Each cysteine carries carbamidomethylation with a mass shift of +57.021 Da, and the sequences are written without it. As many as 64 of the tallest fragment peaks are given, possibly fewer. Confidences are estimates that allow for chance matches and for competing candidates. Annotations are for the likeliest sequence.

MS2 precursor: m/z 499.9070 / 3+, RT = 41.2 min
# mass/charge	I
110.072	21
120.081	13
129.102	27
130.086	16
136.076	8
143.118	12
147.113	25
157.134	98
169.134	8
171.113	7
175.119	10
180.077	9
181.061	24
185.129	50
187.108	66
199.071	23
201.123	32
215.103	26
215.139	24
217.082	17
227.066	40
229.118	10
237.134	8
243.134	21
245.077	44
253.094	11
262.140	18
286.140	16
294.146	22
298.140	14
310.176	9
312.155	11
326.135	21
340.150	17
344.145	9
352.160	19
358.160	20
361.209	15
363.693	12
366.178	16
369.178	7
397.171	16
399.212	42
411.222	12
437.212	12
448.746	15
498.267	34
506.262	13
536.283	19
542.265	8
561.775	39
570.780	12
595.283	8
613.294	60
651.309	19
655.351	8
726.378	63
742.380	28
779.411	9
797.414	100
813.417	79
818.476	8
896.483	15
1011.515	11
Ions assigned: y7 = 797.414, AL-CO internal = 157.134, DV-CO internal = 187.108, y6 = 726.378, y5 = 613.294, AL internal = 185.129, b2 = 245.077, y7 2+ = 399.212, b2-H2O = 227.066, y10-H2O 2+ = 561.775, y4 = 498.267, DL-CO internal = 201.123, y1-H2O = 129.102, DV internal = 215.103, y1 = 147.113, LE-CO internal = 215.139, LE internal = 243.134, EDV-H2O internal = 326.135, imm. H = 110.072, b3 = 358.160, DHV internal = 352.160, y2 = 262.140, b3-H2O = 340.150, a2 = 217.082, LDH internal = 366.178, y1-NH3 = 130.086, DVA internal = 286.140, y8 2+ = 448.746, y3 = 361.209, y8 = 896.483, y9 2+ = 506.262, ALDH internal = 437.212, y6 2+ = 363.693, y10 2+ = 570.780, VA-CO internal = 143.118, y9 = 1011.515, DH internal = 253.094, DL internal = 229.118, EDV internal = 344.145, y7-H2O = 779.411, HV internal = 237.134, y5-H2O = 595.283, VA internal = 171.113
Top hit: EDLEDVALDHVDK, near certain
Chemical formula: C63H100N16O26
Precursor error: -0.2 ppm
Bond coverage: 11 of 12
Observed mass: 1496.699 Da

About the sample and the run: Species sampled: Homo sapiens. Fragmentation used: HCD.